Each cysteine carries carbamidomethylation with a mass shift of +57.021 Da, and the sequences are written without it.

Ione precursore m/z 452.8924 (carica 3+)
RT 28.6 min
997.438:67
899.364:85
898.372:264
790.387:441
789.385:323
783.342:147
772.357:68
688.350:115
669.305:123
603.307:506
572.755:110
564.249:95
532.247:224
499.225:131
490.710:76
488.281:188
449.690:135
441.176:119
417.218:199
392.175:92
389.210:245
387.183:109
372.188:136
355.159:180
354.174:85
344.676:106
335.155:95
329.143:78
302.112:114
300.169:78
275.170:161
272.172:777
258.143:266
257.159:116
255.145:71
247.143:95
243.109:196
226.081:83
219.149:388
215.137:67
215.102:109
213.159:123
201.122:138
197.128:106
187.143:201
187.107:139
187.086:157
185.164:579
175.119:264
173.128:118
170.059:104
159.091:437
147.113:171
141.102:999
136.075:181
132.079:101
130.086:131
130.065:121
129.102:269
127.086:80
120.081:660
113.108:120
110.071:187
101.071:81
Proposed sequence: LVFVDNHDNQR
ID confidence: 0.99
Next best: none found
Elemental formula: C58H89N19O19
Calculated monoisotopic mass: 1355.6582 Da
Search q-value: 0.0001
Cleavage: one end was not made by the enzyme
Order not shown by the fragments: L1-V2, N9-Q10
Fragment ions: {"Q immonium": 101.07, "H immonium": 110.07, "F immonium": 120.08, "y(1)": 175.12, "a(2)": 185.16, "b(2)": 213.16, "internal-VDN": 329.14, "y(5)++": 335.16, "y(6)++": 392.18, "y(3)": 417.22, "y(7)-NH3++": 441.18, "y(7)++": 449.69, "y(8)-NH3++": 490.71, "y(8)++": 499.23, "y(4)": 532.25, "y(9)-NH3++": 564.25, "y(9)++": 572.76, "y(5)": 669.31, "y(6)": 783.34, "y(7)": 898.37, "y(8)": 997.44}

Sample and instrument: Organism: Homo sapiens. Sample conditions: material: saliva. Protein digestion was performed with trypsin. MS instrument: Q Exactive | fragmentation: HCD.